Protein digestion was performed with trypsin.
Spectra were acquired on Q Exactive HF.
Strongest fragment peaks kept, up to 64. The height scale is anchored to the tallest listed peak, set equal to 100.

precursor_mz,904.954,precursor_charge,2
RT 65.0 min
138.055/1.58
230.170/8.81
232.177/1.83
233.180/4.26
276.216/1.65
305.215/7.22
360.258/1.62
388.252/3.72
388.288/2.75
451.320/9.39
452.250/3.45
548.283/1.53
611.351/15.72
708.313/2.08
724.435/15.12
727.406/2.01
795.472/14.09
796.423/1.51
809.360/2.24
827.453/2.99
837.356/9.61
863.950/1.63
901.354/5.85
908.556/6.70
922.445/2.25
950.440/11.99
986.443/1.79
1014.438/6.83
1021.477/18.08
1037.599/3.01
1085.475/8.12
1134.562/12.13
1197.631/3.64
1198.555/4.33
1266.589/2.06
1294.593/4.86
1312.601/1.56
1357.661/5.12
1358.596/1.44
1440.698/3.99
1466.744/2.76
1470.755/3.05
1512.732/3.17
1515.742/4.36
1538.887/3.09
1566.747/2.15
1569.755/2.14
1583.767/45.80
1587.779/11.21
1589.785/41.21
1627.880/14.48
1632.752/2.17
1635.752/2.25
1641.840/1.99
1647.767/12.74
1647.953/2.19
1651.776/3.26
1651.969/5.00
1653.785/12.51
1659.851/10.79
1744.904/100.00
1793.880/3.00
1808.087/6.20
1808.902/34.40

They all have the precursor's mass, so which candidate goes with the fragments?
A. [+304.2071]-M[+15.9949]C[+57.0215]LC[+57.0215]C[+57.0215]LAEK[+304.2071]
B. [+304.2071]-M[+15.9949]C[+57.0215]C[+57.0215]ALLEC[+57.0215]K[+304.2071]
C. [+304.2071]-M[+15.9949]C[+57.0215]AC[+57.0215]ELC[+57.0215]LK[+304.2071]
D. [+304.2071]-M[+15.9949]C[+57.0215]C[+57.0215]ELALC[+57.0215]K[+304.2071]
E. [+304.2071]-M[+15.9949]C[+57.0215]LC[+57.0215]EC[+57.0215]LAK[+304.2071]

D fits best. Matched ions (b and y): 5 for A, 8 for B, 7 for C, 14 for D and 7 for E.

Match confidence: near certain
Peak assignments: 305.215 whole tag, 451.320 y1, 452.250 b1, 548.283 b2-CH4SO, 611.351 y2, 708.313 b3-CH4SO, 724.435 y3, 795.472 y4, 837.356 b4-CH4SO, 901.354 b4, 908.556 y5, 950.440 b5-CH4SO, 986.443 a5, 1014.438 b5, 1021.477 b6-CH4SO, 1037.599 y6, 1085.475 b6, 1134.562 b7-CH4SO, 1197.631 y7, 1198.555 b7, 1294.593 b8-CH4SO, 1357.661 y8, 1358.596 b8, 1808.902 precursor